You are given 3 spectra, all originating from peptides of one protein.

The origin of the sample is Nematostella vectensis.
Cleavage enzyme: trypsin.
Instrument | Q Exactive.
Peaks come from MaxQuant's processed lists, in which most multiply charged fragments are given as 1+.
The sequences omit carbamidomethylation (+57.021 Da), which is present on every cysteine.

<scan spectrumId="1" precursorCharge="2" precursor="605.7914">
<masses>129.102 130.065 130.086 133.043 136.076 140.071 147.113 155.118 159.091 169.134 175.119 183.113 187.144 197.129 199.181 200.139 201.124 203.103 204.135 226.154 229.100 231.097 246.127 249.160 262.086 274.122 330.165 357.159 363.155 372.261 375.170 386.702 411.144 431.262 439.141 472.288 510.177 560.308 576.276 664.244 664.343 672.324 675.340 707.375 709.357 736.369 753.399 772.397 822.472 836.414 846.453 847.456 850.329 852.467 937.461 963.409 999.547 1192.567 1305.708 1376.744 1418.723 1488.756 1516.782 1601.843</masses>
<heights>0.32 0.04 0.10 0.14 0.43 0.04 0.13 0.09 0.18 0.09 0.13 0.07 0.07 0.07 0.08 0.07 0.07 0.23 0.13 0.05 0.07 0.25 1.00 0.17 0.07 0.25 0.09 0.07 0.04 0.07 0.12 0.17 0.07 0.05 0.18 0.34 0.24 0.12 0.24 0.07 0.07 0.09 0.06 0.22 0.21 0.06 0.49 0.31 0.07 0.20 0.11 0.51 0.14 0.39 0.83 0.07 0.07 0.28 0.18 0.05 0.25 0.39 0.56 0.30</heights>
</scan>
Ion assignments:
- 129.102: y_1-H2O
- 130.086: y_1-NH3
- 133.043: a_1
- 147.113: y_1
- 204.135: y_2
- 246.127: a_2
- 274.122: b_2
- 357.159: b_3-H2O
- 375.170: b_3
- 431.262: y_4
- 560.308: y_5
- 707.375: y_6
- 836.414: y_7
- 937.461: y_8
Possible peptides:
1. CLTEFENLGK	firm, 99%

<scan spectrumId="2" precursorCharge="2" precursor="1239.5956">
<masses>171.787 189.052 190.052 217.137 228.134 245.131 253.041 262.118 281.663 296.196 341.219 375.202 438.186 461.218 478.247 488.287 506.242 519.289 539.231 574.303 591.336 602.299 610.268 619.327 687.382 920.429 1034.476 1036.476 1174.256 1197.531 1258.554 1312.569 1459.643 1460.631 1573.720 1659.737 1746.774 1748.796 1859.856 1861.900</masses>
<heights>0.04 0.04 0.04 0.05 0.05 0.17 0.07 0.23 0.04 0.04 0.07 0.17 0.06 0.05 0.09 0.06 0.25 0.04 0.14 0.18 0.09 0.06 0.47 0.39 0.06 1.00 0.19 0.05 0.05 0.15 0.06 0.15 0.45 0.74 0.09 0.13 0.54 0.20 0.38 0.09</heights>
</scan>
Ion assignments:
- 217.137: a_2
- 228.134: internal-NI
- 245.131: b_2
- 262.118: internal-FN
- 341.219: internal-NII
- 375.202: internal-FNI
- 438.186: y_3
- 478.247: a_4
- 488.287: internal-FNII
- 506.242: b_4
- 539.231: y_4
- 591.336: a_5
- 602.299: b_5-NH3
- 610.268: y_5
- 619.327: b_5
- 920.429: y_8
- 1034.476: y_9
- 1197.531: y_10
- 1312.569: y_11
- 1459.643: y_12
- 1659.737: y_14
- 1746.774: y_15
- 1859.856: y_16
Possible peptides:
1. LMFNIISSIFDYNPNVATCMK	firm, 99%

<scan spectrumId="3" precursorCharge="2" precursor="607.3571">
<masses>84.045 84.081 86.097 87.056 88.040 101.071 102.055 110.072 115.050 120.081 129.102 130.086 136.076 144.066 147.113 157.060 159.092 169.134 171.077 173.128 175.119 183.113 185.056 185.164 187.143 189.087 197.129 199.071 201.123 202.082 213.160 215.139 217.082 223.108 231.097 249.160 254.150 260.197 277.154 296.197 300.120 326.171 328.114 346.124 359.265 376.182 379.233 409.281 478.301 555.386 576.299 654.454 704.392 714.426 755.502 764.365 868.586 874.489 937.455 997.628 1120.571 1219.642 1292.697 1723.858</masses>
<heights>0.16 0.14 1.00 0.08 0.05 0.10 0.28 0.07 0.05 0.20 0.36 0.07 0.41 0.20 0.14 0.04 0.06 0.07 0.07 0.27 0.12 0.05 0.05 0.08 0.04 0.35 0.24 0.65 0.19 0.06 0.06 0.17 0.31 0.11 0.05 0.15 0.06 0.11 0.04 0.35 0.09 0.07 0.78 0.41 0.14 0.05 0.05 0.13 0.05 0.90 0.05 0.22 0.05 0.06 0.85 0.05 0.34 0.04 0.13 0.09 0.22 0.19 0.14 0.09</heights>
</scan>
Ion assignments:
- 84.045: E-H2O immonium
- 84.081: K-NH3 immonium
- 86.097: L/I immonium
- 88.040: a_1
- 102.055: E immonium
- 129.102: y_1-H2O
- 130.086: y_1-NH3
- 147.113: y_1
- 169.134: internal-VP-CO
- 173.128: internal-TV-CO
- 183.113: internal-TV-H2O
- 185.164: internal-VL-CO
- 187.143: internal-IT-CO
- 189.087: a_2
- 197.129: internal-VP
- 199.071: b_2-H2O
- 201.123: internal-TV
- 213.160: internal-VL
- 215.139: internal-IT
- 217.082: b_2
- 231.097: internal-TE
- 260.197: y_2
- 296.197: internal-VPV
- 328.114: b_3-H2O
- 346.124: b_3
- 359.265: y_3
- 409.281: internal-PVVL
- 555.386: y_5
- 654.454: y_6
- 755.502: y_7
- 868.586: y_8
- 997.628: y_9
Possible peptides:
1. DTEITVPVVLK	firm, 99%

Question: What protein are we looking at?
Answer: PCI domain-containing protein (NEMVEDRAFT_v1g20376, A7S347).

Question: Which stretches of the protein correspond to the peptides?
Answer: CLTEFENLGK (43-52), DTEITVPVVLK (266-276), LMFNIISSIFDYNPNVATCMK (319-339).

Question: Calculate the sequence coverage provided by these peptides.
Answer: Covered residues: 42/825 (5%).